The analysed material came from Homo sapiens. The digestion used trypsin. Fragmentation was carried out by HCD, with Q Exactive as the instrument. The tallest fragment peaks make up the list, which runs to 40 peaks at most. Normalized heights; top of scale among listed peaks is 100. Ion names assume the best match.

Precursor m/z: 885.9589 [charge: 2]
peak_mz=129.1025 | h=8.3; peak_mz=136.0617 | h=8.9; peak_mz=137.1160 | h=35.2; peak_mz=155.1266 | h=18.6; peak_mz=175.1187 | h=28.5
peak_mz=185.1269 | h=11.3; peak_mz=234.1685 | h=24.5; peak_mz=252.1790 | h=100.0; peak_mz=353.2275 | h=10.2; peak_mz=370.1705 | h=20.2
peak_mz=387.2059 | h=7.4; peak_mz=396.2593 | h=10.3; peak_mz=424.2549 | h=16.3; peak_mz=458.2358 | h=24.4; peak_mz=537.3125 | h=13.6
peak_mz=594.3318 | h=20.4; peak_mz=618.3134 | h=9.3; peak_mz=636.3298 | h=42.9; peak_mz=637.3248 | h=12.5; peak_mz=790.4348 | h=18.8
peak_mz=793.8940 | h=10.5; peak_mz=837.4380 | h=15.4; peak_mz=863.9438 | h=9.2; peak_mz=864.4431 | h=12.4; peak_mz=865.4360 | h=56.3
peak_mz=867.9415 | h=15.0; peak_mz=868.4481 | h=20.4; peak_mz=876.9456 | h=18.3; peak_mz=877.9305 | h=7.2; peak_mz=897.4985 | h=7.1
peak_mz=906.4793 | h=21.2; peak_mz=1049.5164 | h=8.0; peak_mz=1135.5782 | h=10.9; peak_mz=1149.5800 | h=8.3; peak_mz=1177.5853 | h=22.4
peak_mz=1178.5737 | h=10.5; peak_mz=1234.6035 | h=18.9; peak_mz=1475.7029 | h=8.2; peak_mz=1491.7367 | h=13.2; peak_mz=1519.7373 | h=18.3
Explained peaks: y1 (155.1266); y2 (252.1790); y3 (353.2275); y5 (537.3125); y6 (594.3318); y9 (906.4793); y11 (1135.5782); b4 (424.2549); b6 (636.3298); b8 (865.4360); b10 (1049.5164); b11 (1177.5853); b12 (1234.6035); b15 (1519.7373); y1-H2O (137.1160); y2-H2O (234.1685); y16-H2O++ (793.8940); b6-H2O (618.3134); a4 (396.2593); a8 (837.4380); a11 (1149.5800); a15 (1491.7367); precursor-H2O++ (876.9456); internal PSQG (370.1705)
Top candidate: R[Label:13C(6)15N(4)]GSLPDTQPSQGPSTPK[Label:13C(6)15N(2)] [very strong, 99%]
Matched intensity: 72%; Protein match: Kinesin-like protein KIF18B (KIF18B, Q86Y91); Residues: 660-676; Protein's organism: Homo sapiens; Precursor neutral mass: 1769.903 Da; Residues whose order the peaks leave open: R1-L4, P5-D6, T7-Q8, P9-S10, P13-S14